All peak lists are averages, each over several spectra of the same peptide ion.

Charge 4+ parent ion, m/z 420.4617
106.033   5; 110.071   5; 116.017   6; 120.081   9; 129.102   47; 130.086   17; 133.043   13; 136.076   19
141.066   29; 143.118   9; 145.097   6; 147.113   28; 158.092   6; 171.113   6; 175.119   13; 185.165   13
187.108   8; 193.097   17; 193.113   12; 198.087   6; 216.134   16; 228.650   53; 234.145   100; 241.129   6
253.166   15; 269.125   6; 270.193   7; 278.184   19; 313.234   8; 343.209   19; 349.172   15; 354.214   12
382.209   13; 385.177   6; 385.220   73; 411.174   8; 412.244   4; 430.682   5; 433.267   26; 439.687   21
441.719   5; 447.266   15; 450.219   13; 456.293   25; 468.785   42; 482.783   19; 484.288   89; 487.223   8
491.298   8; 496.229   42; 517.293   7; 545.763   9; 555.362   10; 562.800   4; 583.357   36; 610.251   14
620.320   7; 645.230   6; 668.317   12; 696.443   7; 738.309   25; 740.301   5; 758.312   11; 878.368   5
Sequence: LRDVVIGM[+57.0215]GACT[+57.0215]DSK, 99%
Formula: C68H119N21O24S2 | Intensity explained: 49% | Bond coverage: 10 of 14 | Protein match: Purine nucleoside phosphorylase DeoD-type (deoD, P0ABP8) | Position in protein: 101-115 | Residues whose order the peaks leave open: L1-R2, G7-M8, G9-A10, C11-T12
Interpreted peaks:
106.033   5 "?"; 110.071   5 "?"; 116.017   6 "?"; 120.081   9 "?"; 129.102   47 "y1-H2O+"; 130.086   17 "y1-NH3+"; 133.043   13 "?"; 136.076   19 "?"
141.066   29 "?"; 143.118   9 "internal IG-CO"; 145.097   6 "?"; 147.113   28 "y1+"; 158.092   6 "?"; 171.113   6 "internal IG"; 175.119   13 "?"; 185.165   13 "?"
187.108   8 "?"; 193.097   17 "?"; 193.113   12 "b3++"; 198.087   6 "?"; 216.134   16 "y2-H2O+"; 228.650   53 "?"; 234.145   100 "y2+"; 241.129   6 "?"
253.166   15 "b2-NH3+"; 269.125   6 "?"; 270.193   7 "b2+"; 278.184   19 "?"; 313.234   8 "?"; 343.209   19 "?"; 349.172   15 "y3+"; 354.214   12 "?"
382.209   13 "?"; 385.177   6 "?"; 385.220   73 "b3+"; 411.174   8 "?"; 412.244   4 "?"; 430.682   5 "?"; 433.267   26 "?"; 439.687   21 "?"
441.719   5 "?"; 447.266   15 "?"; 450.219   13 "?"; 456.293   25 "a4+"; 468.785   42 "?"; 482.783   19 "?"; 484.288   89 "b4+"; 487.223   8 "?"
491.298   8 "?"; 496.229   42 "?"; 517.293   7 "?"; 545.763   9 "?"; 555.362   10 "a5+"; 562.800   4 "?"; 583.357   36 "b5+"; 610.251   14 "y5+"
620.320   7 "?"; 645.230   6 "?"; 668.317   12 "?"; 696.443   7 "b6+"; 738.309   25 "y7+"; 740.301   5 "?"; 758.312   11 "?"; 878.368   5 "?"

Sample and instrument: Source organism: Escherichia coli. Fragmented using HCD.